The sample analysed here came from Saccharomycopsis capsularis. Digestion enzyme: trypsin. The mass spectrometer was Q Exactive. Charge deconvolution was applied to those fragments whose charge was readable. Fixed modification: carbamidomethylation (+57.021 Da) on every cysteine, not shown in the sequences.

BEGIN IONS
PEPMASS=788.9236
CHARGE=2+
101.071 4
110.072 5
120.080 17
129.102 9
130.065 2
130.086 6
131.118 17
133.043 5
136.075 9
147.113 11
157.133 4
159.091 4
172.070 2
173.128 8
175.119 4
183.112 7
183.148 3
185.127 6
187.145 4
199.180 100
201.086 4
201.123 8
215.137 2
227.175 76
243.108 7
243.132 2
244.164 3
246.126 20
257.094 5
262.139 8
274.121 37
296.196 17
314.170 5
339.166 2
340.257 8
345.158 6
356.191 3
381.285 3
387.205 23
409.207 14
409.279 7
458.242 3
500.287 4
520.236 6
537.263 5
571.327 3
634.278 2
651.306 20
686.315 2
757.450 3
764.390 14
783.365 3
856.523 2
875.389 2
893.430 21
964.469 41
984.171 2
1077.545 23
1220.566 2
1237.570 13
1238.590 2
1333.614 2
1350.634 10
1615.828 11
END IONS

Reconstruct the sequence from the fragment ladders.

Neutral precursor mass: 1575.833 Da, from m/z 788.9236 at charge 2+.

The y-ion series, read from the C-terminus, with a start of 19.018 (water plus a proton):
y1 147.113: +128.095 = K
y2 262.139: +115.026 = D
y3 409.207: +147.068 = F
y4 537.263: +128.056 = Q
y5 651.306: +114.043 = N
y6 764.390: +113.084 = L/I
y7 893.430: +129.040 = E
y8 964.469: +71.039 = A
y9 1077.545: +113.076 = L/I
y10 1237.570: +160.025 = C(+57.02)
From the last y ion to the intact peptide (MH+): 339.27 = an unresolved gap

Stepping through the b ions from the N-terminus, beginning from a proton (1.007):
b2 227.175: +226.168 = perhaps L/I + L/I
b3 340.257: +113.082 = L/I
b4 500.287: +160.030 = C(+57.02)

Putting the steps together: [gap 226.168]LCLAELNQFDK. This is not a full sequence. Each L may be isoleucine.

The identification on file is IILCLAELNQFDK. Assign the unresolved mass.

226.168 Da is II, whose residues add up to 226.168.
Whole peptide: calculated 1575.833 Da, measured 1575.833.

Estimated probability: 99%
Annotated peaks: 101.07 [immonium Q], 120.08 [immonium F], 129.10 [y1-H2O], 130.09 [y1-NH3], 133.04 [immonium C(cam)], 147.11 [y1], 157.13 [internal-LA-CO], 185.13 [internal-LA], 199.18 [a2], 201.09 [internal-AE], 215.14 [internal-EL-CO], 227.18 [b2], 243.11 [internal-NQ], 243.13 [internal-EL], 246.13 [internal-LC-CO], 262.14 [y2], 274.12 [internal-LC], 314.17 [internal-LAE], 340.26 [b3], 345.16 [internal-CLA], 356.19 [internal-LNQ], 387.21 [internal-ILC], 409.21 [y3], 458.24 [internal-LCLA], 500.29 [b4], 520.24 [y4-NH3], 537.26 [y4], 634.28 [y5-NH3], 651.31 [y5], 764.39 [y6], 893.43 [y7], 964.47 [y8], 1077.55 [y9], 1220.57 [y10-NH3], 1237.57 [y10]